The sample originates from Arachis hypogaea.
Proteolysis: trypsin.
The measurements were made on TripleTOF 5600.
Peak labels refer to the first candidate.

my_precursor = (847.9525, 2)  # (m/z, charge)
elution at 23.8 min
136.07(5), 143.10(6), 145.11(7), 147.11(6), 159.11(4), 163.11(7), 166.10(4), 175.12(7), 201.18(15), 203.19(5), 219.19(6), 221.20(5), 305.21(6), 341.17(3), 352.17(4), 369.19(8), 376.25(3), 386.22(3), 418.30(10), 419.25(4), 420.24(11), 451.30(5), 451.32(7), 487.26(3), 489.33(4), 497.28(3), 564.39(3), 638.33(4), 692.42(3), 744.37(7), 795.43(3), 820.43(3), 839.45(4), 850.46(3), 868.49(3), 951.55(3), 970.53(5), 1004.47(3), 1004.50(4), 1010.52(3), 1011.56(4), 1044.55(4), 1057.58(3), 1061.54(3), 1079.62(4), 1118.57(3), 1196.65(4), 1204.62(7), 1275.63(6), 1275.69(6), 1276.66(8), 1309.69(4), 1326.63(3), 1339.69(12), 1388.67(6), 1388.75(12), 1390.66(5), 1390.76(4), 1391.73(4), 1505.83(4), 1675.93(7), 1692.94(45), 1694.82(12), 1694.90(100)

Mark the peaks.
175.12: y1 | 386.22: y3 | 487.26: y4 | 744.37: y6 | 970.53: y8 | 1057.58: y9 | 1204.62: y10 | 1275.69: y11 | 638.33: y11^2+ | 420.24: b1 | 951.55: b6 | 1079.62: b7 | 1309.69: b9 | 369.19: y3-NH3 | 1388.75: b10-H2O | 839.45: parent-NH3^2+ | 1694.90: parent

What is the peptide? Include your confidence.
[+304.2054]-DAFSIIQETPNR (0.99)

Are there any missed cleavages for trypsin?
The peptide contains none.